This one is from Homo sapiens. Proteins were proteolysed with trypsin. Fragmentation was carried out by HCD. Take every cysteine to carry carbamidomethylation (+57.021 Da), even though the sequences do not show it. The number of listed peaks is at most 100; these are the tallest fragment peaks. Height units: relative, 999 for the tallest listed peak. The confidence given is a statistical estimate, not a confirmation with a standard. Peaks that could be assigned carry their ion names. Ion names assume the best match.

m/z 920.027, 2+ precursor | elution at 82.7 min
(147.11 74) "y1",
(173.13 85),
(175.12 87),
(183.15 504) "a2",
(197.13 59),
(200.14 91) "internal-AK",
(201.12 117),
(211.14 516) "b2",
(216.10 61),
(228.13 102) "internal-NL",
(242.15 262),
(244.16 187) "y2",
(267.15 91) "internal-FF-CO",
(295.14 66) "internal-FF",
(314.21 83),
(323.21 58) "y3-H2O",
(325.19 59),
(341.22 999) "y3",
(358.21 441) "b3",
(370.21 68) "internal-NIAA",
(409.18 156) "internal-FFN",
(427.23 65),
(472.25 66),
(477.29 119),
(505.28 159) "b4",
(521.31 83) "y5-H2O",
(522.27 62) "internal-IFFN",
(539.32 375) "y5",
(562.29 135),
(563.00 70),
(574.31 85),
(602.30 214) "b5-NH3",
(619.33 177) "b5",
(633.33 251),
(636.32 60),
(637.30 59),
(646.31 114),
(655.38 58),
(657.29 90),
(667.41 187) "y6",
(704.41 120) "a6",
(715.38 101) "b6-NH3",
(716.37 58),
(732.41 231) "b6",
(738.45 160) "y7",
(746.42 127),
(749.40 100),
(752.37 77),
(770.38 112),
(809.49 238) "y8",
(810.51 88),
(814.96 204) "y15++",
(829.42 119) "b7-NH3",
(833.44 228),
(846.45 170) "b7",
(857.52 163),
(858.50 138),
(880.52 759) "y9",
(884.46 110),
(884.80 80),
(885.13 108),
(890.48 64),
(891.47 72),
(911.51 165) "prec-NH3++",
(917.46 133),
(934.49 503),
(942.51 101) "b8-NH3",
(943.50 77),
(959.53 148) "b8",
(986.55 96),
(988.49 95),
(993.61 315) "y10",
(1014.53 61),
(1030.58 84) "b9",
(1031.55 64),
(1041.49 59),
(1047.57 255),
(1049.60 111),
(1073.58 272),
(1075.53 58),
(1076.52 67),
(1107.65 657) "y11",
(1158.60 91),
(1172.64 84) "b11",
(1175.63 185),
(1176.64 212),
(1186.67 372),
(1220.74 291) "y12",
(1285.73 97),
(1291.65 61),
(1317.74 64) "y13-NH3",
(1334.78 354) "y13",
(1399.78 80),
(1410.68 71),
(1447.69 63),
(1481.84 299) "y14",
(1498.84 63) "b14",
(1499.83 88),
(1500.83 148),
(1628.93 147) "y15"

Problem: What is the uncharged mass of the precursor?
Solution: 1838.039 Da [(m/z − 1.00728) × 2].

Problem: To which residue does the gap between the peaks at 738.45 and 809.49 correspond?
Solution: The gap amounts to 71.04; the matching residue is alanine (A) at residue mass 71.04.

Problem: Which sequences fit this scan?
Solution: PIFFNLNIAAAKPTPPK
Assignment confidence: 0.99

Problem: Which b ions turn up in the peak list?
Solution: b2, b3, b4, b5, b6, b7, b8, b9, b11 and b14.

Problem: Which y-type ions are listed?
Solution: y1, y2, y3, y5, y6, y7, y8, y9, y10, y11, y12, y13, y14 and y15.

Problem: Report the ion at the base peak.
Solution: m/z 341.22 is assigned as y3, that is, the last 3 residues (PPK), charge 1+.

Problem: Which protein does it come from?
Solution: Protein SON (SON, P18583), residues 2150 to 2166.